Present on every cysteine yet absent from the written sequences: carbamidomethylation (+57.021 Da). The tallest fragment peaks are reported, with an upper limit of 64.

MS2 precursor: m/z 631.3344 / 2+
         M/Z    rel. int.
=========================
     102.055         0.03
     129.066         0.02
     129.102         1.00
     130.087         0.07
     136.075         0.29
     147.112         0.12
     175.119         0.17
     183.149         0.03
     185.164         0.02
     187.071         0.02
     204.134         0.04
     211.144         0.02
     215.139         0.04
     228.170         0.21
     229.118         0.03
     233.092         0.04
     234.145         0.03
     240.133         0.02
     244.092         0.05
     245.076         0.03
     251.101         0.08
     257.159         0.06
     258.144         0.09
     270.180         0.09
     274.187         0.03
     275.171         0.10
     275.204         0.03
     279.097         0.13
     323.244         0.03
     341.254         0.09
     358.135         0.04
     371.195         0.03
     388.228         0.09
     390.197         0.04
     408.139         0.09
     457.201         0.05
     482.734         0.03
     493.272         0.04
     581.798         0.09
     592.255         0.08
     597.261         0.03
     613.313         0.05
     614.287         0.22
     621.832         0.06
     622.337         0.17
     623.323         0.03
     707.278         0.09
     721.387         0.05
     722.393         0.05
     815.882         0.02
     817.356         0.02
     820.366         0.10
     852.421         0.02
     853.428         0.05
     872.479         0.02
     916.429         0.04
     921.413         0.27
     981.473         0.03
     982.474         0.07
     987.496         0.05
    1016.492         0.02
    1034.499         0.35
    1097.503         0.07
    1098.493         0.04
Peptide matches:
#1 VKITLDSDDQK, probability 99%
Chemical formula: C53H92N14O21
Theoretical neutral mass: 1260.6561 Da
Precursor error: -1.5 ppm
Intensity explained: 52%
Observed mass: 1260.654 Da
Order not fixed by the main ion series: S7-D8
Explained peaks: 147.112 y1 | 275.171 y2 | 390.197 y3 | 592.255 y5 | 707.278 y6 | 820.366 y7 | 921.413 y8 | 1034.499 y9 | 581.798 y10++ | 228.170 b2 | 341.254 b3 | 987.496 b9 | 129.102 y1-H2O | 130.087 y1-NH3 | 257.159 y2-H2O | 258.144 y2-NH3 | 1016.492 y9-H2O | 211.144 b2-NH3 | 323.244 b3-H2O

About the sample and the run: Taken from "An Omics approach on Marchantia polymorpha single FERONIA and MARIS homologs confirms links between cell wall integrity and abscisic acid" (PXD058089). The sample originates from Marchantia polymorpha. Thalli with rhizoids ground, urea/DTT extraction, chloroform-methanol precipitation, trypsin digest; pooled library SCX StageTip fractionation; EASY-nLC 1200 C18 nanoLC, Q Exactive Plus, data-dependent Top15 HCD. Sample conditions: run type: fraction series; material: thallus with rhizoids; pooled conditions: Tak-1, Tak-2, Mpfer-1, Mpmri-1; extract: strong cation exchange fractionation; fraction: SCX fraction 7. Digestion protease: trypsin. The peptide ions were fragmented by HCD; the mass spectrometer was Q Exactive Plus.